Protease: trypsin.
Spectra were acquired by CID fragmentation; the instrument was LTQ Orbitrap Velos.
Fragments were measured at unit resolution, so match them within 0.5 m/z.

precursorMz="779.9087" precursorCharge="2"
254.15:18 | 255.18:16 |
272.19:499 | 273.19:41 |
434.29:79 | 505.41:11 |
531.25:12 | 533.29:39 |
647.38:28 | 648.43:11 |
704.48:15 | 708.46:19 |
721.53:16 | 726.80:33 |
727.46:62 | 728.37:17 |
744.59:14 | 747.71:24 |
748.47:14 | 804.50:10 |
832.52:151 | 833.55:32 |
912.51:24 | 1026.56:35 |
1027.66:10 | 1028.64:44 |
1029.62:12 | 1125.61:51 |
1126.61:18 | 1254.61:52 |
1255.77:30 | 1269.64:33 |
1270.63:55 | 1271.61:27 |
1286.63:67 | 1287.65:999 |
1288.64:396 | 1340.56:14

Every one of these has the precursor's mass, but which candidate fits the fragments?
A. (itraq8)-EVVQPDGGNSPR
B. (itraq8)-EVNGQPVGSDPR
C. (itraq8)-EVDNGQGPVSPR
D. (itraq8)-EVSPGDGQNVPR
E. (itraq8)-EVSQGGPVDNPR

Candidate B.

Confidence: confident, 99%
Explained peaks: 272.19 y2 | 531.25 y5 | 727.46 y7 | 1026.56 y10 | 1125.61 y11 | 434.29 b1 | 533.29 b2 | 647.38 b3 | 704.48 b4 | 832.52 b5 | 1028.64 b7 | 1287.65 b10 | 1269.64 b10-H2O | 1270.63 b10-NH3 | 505.41 a2 | 648.43 b3 isotope | 728.37 y7 isotope | 833.55 b5 isotope | 1027.66 y10 isotope | 1029.62 b7 isotope | 1126.61 y11 isotope | 1271.61 b10-NH3 isotope | 1288.64 b10 isotope